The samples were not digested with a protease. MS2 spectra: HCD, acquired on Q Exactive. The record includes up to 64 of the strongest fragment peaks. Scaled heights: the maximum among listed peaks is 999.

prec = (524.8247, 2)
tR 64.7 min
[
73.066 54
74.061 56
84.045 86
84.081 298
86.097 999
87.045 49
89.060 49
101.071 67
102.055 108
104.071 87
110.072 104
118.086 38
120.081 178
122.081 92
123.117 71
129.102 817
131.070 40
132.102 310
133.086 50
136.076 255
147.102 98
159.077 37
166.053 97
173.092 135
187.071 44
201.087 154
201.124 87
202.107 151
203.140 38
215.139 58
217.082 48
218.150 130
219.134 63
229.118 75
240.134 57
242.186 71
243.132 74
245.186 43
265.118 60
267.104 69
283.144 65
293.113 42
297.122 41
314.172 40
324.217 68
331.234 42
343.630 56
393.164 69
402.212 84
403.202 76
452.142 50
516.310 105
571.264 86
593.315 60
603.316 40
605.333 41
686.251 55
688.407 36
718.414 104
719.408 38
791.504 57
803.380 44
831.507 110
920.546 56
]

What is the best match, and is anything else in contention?
KEYLAILKA
Probability: 0.99
Close rivals: none in contention

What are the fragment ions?
218.15 is y2, 331.23 is y3, 791.50 is y7, 920.55 is y8, 605.33 is b5, 718.41 is b6, 201.12 is y2-NH3, 240.13 is b2-H2O, 403.20 is b3-H2O, 516.31 is precursor-NH3++, 84.05 is immonium E-H2O, 84.08 is immonium K-NH3, 86.10 is immonium L/I, 102.06 is immonium E, 136.08 is immonium Y

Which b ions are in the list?
b5 and b6.

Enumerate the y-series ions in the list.
y2, y3, y7 and y8.